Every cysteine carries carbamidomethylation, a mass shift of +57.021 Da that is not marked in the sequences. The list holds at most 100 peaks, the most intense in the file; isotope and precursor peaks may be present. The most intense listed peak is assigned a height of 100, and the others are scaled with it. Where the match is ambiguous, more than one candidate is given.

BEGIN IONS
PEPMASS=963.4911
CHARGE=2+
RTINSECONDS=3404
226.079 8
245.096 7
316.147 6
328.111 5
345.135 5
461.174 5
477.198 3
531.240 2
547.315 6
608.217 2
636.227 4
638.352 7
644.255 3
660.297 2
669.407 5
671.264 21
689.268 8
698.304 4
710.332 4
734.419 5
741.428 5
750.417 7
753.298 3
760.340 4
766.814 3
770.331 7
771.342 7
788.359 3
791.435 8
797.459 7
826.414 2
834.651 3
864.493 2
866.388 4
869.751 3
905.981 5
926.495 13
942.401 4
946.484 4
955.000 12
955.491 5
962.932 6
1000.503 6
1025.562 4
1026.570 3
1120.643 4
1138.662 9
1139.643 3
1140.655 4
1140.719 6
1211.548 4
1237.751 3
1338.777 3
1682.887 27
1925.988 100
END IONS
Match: DQTDQTVLVEGTIIHEK
Est. probability: 99%
Alternatives: none in contention
Modified residues: none
Backbone bonds with an ion: 9 of 16
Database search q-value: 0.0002
Neutral mass: 1924.968 Da
Peak identities:
b(2)-H2O 226.079
b(3)-NH3 328.111
b(3) 345.135
b(6)-H2O 671.264
b(6) 689.268
b(7)-H2O 770.331
b(7) 788.359
y(14)^2 791.435
y(7) 797.459
y(16)^2 905.981
y(8) 926.495
p-NH3^2 955.000
b(9) 1000.503
y(9) 1025.562
y(9)+i 1026.570
y(10)-H2O 1120.643
y(10) 1138.662
y(12) 1338.777
y(15) 1682.887
p 1925.988

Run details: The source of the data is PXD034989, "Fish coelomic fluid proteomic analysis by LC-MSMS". Cleavage enzyme: trypsin. Which instrument? timsTOF Pro.